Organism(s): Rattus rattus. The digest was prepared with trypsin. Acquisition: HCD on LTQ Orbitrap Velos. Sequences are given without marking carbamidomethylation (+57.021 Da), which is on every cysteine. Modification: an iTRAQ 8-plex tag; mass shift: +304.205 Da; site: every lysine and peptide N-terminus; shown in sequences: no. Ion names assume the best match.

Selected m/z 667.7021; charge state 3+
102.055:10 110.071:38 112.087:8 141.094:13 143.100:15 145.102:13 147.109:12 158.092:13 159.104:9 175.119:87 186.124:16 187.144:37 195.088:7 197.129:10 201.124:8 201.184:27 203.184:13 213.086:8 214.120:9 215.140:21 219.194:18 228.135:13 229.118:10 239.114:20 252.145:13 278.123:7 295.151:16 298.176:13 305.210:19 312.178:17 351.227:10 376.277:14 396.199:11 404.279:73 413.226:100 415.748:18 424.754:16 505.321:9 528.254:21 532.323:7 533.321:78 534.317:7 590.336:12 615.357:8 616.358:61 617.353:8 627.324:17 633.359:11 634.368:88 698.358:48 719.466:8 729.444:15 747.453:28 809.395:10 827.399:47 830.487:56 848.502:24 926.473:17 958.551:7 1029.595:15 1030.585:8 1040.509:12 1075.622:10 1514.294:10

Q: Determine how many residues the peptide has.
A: Residues: 15.

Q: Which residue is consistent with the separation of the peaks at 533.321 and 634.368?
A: The distance between the peaks is 101.047, which fits the residue mass of threonine (T), 101.048.

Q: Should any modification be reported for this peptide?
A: Modifications to report: none.

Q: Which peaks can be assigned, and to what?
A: y1 175.119 | y2 312.178 | y3 413.226 | y4 528.254 | y5 627.324 | y6 698.358 | y7 827.399 | y8 926.473 | y9 1040.509 | b1 404.279 | b2 533.321 | b3 634.368 | b4 747.453 | b5 848.502 | b7 1075.622 | y1-NH3 158.092 | y2-NH3 295.151 | y3-NH3 396.199 | y7-H2O 809.395 | b3-H2O 616.358 | b4-H2O 729.444 | b5-H2O 830.487 | a2 505.321 | a4 719.466 | int. NV-CO 186.124 | int. TI-CO 187.144 | int. TI-H2O 197.129 | int. VE-CO 201.124 | int. NV 214.120 | int. TI 215.140 | int. LN 228.135 | int. VE 229.118 | int. TH 239.114 | imm E 102.055 | imm H 110.071 | imm R-NH3 112.087 | cleaved tag 305.210 | b2 M+1 534.317 | b3-H2O M+1 617.353

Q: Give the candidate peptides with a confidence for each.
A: VETITLNVEAVDTHR
Posterior probability: 99%

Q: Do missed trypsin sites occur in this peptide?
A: None present.

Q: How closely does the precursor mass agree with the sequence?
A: From the calculated m/z, 667.7021, an error of 0.0 ppm follows.

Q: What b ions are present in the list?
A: b1, b2, b3, b4, b5 and b7.